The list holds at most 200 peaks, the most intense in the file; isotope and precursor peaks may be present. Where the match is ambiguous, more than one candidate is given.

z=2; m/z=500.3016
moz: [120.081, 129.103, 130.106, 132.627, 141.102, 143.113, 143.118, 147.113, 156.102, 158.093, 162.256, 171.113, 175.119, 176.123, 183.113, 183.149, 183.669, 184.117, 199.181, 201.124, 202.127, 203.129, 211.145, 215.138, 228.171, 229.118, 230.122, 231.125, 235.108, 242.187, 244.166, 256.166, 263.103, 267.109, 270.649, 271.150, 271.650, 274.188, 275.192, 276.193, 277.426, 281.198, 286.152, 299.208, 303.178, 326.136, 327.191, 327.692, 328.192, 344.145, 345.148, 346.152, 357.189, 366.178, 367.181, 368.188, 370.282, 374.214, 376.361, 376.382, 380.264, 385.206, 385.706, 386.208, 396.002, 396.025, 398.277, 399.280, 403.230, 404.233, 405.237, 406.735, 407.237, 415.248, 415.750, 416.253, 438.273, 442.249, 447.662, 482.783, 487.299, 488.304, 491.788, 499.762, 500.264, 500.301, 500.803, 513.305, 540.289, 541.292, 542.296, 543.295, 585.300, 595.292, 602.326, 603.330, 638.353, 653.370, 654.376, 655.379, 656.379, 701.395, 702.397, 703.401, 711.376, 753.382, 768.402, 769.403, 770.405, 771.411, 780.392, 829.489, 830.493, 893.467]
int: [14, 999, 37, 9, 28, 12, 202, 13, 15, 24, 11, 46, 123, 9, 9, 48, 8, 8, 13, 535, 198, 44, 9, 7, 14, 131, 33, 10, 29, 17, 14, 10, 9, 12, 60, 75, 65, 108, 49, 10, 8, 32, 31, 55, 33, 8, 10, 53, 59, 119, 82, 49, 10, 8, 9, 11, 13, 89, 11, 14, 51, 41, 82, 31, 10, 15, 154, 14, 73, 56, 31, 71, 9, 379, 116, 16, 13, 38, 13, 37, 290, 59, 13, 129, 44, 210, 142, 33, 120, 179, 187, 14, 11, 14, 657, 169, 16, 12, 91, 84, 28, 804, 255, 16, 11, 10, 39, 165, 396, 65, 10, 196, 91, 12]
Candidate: GLKVDLAQR
Posterior probability: 99%
Modifications: none; Elemental formula: C43H78N14O13; Monoisotopic mass: 998.5873 Da; Mass error: +1.4 ppm; Bond coverage: 7 of 8; Source protein: Heterogeneous nuclear ribonucleoprotein U-like protein 2 (HNRNPUL2, Q1KMD3); Taxon: Homo sapiens; Neutral mass: 998.589 Da; Order taken from the database: G1-L2
Assigned peaks: 143.12 (a_2); 158.09 (y_1-NH3); 171.11 (b_2); 175.12 (y_1); 176.12 (y_1 iso1); 201.12 (internal-DL-CO); 202.13 (internal-DL-CO iso1); 203.13 (internal-DL-CO iso2); 228.17 (internal-KV); 229.12 (internal-DL); 230.12 (internal-DL iso1); 231.13 (internal-DL iso2); 242.19 (internal-LK); 281.20 (b_3-H2O); 286.15 (y_2-NH3); 299.21 (b_3); 303.18 (y_2); 357.19 (y_3-NH3); 370.28 (a_4); 374.21 (y_3); 380.26 (b_4-H2O); 398.28 (b_4); 399.28 (b_4 iso1); 406.74 (y_7-NH3++); 407.24 (y_7-NH3++ iso1); 415.25 (y_7++); 415.75 (y_7++ iso1); 416.25 (y_7++ iso2); 487.30 (y_4); 488.30 (y_4 iso1); 491.79 (parent-NH3++); 500.30 (parent++); 500.80 (parent++ iso1); 513.31 (b_5); 585.30 (y_5-NH3); 602.33 (y_5); 603.33 (y_5 iso1); 701.40 (y_6); 702.40 (y_6 iso1); 703.40 (y_6 iso2); 829.49 (y_7); 830.49 (y_7 iso1)

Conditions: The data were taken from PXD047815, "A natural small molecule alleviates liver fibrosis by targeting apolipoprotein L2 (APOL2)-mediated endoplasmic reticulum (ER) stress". Organism(s): Homo sapiens. Sample conditions: strain: LX-2; material: cell lysate; treatment: TGF-β1. The proteins had been digested by trypsin. The spectra come from Q Exactive, and fragmentation was by HCD.